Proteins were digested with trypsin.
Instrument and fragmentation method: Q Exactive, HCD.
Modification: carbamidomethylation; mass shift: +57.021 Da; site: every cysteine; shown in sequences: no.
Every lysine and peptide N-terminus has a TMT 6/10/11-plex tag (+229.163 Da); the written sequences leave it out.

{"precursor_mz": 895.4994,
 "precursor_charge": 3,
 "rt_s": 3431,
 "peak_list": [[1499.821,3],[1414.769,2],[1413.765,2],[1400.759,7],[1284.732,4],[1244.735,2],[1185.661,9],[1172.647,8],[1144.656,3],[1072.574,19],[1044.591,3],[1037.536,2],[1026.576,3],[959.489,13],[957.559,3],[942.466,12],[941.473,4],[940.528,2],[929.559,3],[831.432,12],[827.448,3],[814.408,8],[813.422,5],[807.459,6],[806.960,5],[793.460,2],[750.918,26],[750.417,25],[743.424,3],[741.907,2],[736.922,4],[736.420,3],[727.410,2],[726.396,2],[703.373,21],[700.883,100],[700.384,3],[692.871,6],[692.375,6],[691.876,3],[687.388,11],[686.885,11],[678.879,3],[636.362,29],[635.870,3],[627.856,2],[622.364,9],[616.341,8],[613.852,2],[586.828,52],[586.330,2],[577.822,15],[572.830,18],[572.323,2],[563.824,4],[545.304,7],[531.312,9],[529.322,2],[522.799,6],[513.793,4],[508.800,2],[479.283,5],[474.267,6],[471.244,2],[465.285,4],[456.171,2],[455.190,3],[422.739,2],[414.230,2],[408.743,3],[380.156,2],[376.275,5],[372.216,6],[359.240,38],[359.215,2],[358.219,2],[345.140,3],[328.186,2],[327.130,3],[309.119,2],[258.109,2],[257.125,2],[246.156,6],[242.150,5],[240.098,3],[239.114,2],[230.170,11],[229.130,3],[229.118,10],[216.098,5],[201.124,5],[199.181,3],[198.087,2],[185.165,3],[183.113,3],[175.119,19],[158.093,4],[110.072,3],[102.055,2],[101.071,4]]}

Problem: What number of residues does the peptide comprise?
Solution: Length: 22 residues.

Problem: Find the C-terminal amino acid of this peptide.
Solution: Arginine, i.e. R.

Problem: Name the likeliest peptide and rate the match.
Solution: ERVETLSQVEVILQQSAADIAR (99%)

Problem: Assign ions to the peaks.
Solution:
175.119 → y_1
246.156 → y_2
359.240 → y_3
474.267 → y_4
545.304 → y_5
616.341 → y_6
703.373 → y_7
831.432 → y_8
959.489 → y_9
1072.574 → y_10
1185.661 → y_11
1284.732 → y_12
1413.765 → y_13
359.215 → b_1
743.424 → b_4
372.216 → b_4 2+
422.739 → b_5 2+
957.559 → b_6
479.283 → b_6 2+
1044.591 → b_7
522.799 → b_7 2+
1172.647 → b_8
586.828 → b_8 2+
636.362 → b_9 2+
1400.759 → b_10
700.883 → b_10 2+
1499.821 → b_11
750.417 → b_11 2+
806.960 → b_12 2+
158.093 → y_1-NH3
229.130 → y_2-NH3
813.422 → y_8-H2O
814.408 → y_8-NH3
941.473 → y_9-H2O
942.466 → y_9-NH3
471.244 → y_9-H2O 2+
726.396 → b_4-NH3
827.448 → b_5-NH3
414.230 → b_5-NH3 2+
940.528 → b_6-NH3
1026.576 → b_7-H2O
513.793 → b_7-H2O 2+
577.822 → b_8-H2O 2+
691.876 → b_10-H2O 2+
692.375 → b_10-NH3 2+
741.907 → b_11-NH3 2+
929.559 → a_6
1144.656 → a_8
183.113 → int LS-H2O
198.087 → int SQ-H2O
201.124 → int LS
216.098 → int SQ
229.118 → int VE
242.150 → int LQ
257.125 → int QQ
258.109 → int AAD
328.186 → int VEV
345.140 → int SAAD
101.071 → immonium Q
102.055 → immonium E
230.170 → intact tag
692.871 → b_10-NH3 2+ M+1
750.918 → b_11 2+ M+1
807.459 → b_12 2+ M+1
1414.769 → y_13 M+1

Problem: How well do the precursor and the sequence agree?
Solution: Theoretical m/z 895.4975; mass error +2.1 ppm.

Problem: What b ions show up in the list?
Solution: b1, b4, b5, b6, b7, b8, b9, b10, b11 and b12.